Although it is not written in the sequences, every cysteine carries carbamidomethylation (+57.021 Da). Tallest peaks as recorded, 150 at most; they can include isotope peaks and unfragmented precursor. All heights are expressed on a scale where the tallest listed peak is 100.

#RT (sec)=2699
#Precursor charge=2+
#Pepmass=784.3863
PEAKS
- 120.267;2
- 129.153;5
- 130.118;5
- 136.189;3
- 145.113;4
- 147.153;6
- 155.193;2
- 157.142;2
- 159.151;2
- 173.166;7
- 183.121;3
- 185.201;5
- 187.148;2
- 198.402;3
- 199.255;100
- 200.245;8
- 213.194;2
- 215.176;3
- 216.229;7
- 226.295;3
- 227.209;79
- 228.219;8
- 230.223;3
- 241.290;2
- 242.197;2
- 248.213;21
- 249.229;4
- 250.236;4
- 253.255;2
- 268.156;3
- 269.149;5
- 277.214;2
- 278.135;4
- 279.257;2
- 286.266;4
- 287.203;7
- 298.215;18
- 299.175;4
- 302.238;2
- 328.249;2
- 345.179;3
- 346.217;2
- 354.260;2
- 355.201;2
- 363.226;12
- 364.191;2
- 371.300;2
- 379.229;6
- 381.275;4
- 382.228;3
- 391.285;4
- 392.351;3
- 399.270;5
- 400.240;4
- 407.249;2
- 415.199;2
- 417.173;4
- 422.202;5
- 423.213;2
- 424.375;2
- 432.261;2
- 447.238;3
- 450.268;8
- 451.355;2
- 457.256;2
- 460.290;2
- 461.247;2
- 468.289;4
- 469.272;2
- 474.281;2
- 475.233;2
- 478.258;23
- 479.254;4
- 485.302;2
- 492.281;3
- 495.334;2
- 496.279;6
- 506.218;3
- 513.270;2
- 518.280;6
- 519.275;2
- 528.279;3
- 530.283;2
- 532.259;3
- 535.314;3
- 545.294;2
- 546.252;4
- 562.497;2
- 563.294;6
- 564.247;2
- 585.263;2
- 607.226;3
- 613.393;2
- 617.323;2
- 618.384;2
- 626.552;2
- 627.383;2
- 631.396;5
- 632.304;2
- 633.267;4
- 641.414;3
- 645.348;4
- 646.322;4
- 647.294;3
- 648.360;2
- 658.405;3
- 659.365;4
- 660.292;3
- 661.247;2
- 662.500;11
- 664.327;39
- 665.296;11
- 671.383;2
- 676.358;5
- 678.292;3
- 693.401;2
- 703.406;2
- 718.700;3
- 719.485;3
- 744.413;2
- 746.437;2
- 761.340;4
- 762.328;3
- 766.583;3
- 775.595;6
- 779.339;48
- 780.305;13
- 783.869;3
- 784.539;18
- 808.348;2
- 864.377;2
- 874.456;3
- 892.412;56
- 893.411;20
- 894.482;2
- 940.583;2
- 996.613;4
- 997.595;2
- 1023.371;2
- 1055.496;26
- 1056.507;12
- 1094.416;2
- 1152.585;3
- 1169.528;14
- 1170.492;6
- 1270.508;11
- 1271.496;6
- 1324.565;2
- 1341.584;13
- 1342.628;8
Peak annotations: 779.339 is y6, 892.412 is y7, 1055.496 is y8, 1169.528 is y9, 585.263 is y9++, 1341.584 is y11, 298.215 is b3, 399.270 is b4, 676.358 is b6, 345.179 is y3-H2O, 1324.565 is y11-NH3, 496.279 is b5-NH3, 893.411 is y7 isotope, 1056.507 is y8 isotope
Possible identities:
#1 LLATNYLDWDDTK, probability 0.90
Mods: none; Theoretical neutral mass: 1566.7566 Da; Precursor mass error: +0.9 ppm; Bonds covered: 6 of 12; Stretches of unproven order: D8-K13

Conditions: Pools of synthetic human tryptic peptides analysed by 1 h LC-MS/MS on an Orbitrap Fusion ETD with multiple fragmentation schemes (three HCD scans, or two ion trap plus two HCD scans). Conditions of this sample: run type: standard. Fragmented by HCD. No biological sample was used; the peptides were synthesised.